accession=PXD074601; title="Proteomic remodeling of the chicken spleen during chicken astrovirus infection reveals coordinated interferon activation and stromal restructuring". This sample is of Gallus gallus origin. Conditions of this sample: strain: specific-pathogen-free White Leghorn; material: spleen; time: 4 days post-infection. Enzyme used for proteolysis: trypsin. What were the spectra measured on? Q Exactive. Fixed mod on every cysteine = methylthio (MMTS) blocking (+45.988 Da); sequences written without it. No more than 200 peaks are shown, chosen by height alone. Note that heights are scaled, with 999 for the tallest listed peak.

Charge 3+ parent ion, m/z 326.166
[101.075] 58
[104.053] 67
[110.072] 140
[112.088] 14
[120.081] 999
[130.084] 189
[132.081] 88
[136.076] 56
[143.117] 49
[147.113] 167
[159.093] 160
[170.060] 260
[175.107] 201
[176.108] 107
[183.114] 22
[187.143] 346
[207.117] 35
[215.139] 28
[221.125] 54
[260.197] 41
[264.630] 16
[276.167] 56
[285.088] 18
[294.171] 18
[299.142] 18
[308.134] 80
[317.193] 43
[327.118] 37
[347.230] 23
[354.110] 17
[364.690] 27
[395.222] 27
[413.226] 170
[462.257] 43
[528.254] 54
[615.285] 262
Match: FTLSDHTR [0.99]
Mods: none
Formula: C42H65N13O14
Bonds covered: 5 of 7
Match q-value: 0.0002
Peaks accounted for: 276.17 -> y2; 413.23 -> y3; 207.12 -> y3 2+; 528.25 -> y4; 264.63 -> y4 2+; 615.29 -> y5; 364.69 -> y6 2+; 299.14 -> y5-H2O 2+; 187.14 -> TL-CO internal; 215.14 -> TL internal; 110.07 -> imm. H; 112.09 -> imm. R-NH3; 120.08 -> imm. F